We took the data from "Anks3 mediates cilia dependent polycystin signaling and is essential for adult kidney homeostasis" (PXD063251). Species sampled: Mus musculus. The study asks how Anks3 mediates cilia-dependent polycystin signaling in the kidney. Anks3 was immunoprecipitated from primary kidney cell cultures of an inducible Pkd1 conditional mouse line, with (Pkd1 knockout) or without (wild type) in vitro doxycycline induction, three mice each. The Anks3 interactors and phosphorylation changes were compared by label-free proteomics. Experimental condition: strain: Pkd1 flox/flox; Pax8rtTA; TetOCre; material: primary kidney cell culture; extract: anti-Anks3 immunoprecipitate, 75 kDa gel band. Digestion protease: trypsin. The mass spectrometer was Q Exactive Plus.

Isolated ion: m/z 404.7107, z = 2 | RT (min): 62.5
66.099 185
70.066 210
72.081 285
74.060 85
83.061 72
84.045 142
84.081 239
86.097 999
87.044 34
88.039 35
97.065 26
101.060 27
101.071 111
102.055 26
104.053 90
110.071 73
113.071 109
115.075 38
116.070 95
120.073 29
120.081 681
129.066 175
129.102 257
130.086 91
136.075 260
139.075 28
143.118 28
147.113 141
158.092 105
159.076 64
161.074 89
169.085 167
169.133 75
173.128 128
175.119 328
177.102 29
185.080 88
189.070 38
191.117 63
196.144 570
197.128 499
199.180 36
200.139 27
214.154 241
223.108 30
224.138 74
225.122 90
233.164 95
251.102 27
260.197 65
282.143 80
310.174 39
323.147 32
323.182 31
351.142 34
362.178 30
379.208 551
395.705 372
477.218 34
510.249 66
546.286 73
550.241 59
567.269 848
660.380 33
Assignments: imm. Q-NH3 at 84.045, imm. L/I at 86.097, a1 at 101.071, imm. M at 104.053, imm. F at 120.081, y1-NH3 at 158.092, GM-CO internal at 161.074, y1 at 175.119, GM internal at 189.070, a2 at 214.154, b2-H2O at 224.138, b2-NH3 at 225.122, b3-NH3 at 282.143, y3-NH3 at 362.178, y3 at 379.208, precursor-H2O++ at 395.705, y4 at 510.249, y5-NH3 at 550.241, y5 at 567.269
Likeliest peptide: QIGMGFR (high, 95%)
Formula: C35H57N11O9S
Matched intensity: 51%
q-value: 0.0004
Source protein: RNA-binding protein FXR1 (Fxr1, Q61584)
Measured neutral mass: 807.407 Da
Residues whose order the peaks leave open: Q1-I2, G5-F6